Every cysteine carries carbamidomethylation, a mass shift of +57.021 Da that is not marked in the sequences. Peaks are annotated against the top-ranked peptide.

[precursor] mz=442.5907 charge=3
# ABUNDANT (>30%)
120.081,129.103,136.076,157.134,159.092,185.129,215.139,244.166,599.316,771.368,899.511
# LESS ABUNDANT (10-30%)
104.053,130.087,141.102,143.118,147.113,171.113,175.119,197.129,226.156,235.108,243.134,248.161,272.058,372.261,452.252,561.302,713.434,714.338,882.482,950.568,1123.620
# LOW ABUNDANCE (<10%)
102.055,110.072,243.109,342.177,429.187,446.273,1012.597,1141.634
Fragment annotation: 147.113 y1 +K, 244.166 y2 +P, 372.261 y3 +K, 713.434 y6 +NQV, 899.511 y7 +W, 1012.597 y8 +I, 1141.634 y9 +E, 185.129 b2 +AL, 129.103 y1-H2O, 130.087 y1-NH3, 226.156 y2-H2O, 882.482 y7-NH3, 1123.620 y9-H2O, 157.134 a2, 342.177 NQV internal, 429.187 WNQ internal, 102.055 E immonium, 159.092 W immonium
Ranked matches:
1. ALEIWNQVKPK - 0.99
Modifications: none
Calculated monoisotopic mass: 1324.7503 Da
Precursor mass error: -0.0 ppm
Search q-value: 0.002
Precursor neutral mass: 1324.750 Da
Order taken from the database: A1-L2, N6-V8

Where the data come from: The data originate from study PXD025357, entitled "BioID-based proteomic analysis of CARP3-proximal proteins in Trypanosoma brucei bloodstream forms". The sample comes from Trypanosoma brucei. The digest was prepared with trypsin. The peptides were measured on Q Exactive. Peaks come from MaxQuant's processed lists, in which most multiply charged fragments are given as 1+.